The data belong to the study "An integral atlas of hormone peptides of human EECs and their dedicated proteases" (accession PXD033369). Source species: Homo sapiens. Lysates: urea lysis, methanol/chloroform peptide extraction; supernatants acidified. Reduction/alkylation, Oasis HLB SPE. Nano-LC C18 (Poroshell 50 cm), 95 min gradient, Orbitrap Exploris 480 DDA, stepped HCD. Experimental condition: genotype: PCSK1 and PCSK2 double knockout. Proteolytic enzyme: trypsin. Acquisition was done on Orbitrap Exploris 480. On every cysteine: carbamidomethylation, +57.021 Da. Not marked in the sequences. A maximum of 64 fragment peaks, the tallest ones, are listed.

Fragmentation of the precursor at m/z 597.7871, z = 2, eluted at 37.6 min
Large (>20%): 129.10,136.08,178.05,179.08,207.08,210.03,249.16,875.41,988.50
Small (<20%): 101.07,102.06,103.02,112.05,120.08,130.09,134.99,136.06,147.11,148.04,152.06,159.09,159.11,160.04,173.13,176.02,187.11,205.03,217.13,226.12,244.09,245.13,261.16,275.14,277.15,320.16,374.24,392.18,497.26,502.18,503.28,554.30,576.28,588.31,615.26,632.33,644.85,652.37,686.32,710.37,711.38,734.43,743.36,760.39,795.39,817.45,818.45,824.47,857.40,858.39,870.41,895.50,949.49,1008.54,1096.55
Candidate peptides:
1. [Carbamyl]-YIDQEELNK | 80%
Neutral mass: 1193.560 Da
Peaks accounted for:
| m/z | ion |
|---|---|
| 875.41 | y7 |
| 179.08 | a1 |
| 136.08 | imm(Y) |
| 207.08 | b1 |
| 988.50 | y8 |
| 129.10 | y1-H2O |
| 760.39 | y6 |
| 261.16 | y2 |
| 632.33 | y5 |
| 147.11 | y1 |
| 503.28 | y4 |
| 858.39 | y7-NH3 |
| 374.24 | y3 |
| 101.07 | imm(Q) |
| 743.36 | y6-NH3 |
| 320.16 | b2 |
| 502.18 | internal DQEE |
| 130.09 | y1-NH3 |
| 102.06 | imm(E) |
| 244.09 | internal DQ |
| 857.40 | y7-H2O |